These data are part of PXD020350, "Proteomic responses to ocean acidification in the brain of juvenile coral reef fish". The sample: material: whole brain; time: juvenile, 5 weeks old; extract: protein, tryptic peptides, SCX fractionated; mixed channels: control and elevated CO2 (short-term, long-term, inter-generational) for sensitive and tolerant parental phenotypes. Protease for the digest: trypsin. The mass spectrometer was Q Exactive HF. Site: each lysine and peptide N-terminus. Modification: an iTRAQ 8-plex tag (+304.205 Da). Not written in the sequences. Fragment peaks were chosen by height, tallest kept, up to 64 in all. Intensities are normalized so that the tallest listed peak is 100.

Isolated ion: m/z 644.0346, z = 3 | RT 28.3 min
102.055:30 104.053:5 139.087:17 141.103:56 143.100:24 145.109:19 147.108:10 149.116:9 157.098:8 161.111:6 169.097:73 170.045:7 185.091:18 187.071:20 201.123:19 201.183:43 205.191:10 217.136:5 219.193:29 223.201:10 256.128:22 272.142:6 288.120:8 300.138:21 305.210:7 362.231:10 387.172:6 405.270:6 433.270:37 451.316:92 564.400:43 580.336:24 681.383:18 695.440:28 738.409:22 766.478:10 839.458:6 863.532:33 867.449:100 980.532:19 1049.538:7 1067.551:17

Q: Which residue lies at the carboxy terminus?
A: Lysine [K].

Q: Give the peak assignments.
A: 451.316 y1, 564.400 y2, 695.440 y3, 766.478 y4, 863.532 y5, 362.231 b1, 433.270 b2, 580.336 b3, 681.383 b4, 738.409 b5, 867.449 b6, 980.532 b7, 1067.551 b8, 405.270 a2, 839.458 a6, 141.103 internal-PA-CO, 157.098 internal-SP-CO, 169.097 internal-PA, 185.091 internal-SP, 187.071 internal-GE, 201.123 internal-IS, 256.128 internal-SPA, 288.120 internal-TGE, 300.138 internal-PAM, 102.055 Imm-E, 104.053 Imm-M, 305.210 whole tag

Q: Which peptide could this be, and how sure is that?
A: GAFTGEISPAMIK [0.99]

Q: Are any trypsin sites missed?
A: None present.

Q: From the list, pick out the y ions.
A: y1, y2, y3, y4 and y5.

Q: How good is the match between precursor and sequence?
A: The theoretical value, m/z 644.0358, yields a relative error of -1.8 ppm.